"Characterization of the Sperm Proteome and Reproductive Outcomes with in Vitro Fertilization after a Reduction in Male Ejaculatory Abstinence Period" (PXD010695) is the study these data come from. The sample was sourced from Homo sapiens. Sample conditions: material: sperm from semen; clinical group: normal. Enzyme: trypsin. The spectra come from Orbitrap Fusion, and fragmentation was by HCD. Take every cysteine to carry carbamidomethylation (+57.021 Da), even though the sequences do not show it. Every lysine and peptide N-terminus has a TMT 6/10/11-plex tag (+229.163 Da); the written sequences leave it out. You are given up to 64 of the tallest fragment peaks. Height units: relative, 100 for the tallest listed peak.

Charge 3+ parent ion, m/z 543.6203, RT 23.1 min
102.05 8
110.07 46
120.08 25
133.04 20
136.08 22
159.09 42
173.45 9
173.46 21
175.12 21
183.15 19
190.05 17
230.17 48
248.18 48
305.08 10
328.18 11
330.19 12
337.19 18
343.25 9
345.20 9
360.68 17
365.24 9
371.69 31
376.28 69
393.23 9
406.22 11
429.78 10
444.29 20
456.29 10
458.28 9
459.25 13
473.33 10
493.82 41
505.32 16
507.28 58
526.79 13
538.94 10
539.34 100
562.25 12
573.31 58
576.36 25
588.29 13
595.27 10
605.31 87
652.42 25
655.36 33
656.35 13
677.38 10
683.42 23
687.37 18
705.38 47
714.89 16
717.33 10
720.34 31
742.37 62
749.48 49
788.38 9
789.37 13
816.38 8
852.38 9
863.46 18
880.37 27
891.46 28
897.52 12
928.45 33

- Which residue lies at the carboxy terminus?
  That is lysine (K).

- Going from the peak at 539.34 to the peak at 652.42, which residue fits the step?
  For a gap of 113.08, the match is leucine or isoleucine (L/I), with residue mass 113.08.

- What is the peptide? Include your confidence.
  DLDM[+15.9949]CPLYK (high)

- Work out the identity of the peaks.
  - 133.04: immonium C(cam)
- 136.08: immonium Y
- 230.17: intact tag
- 345.20: b1
- 376.28: y1
- 458.28: b2
- 539.34: y2
- 573.31: b3
- 652.42: y3
- 720.34: b4
- 749.48: y4
- 816.38: b5-64
- 852.38: a5
- 880.37: b5

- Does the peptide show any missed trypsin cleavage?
  No missed cleavages.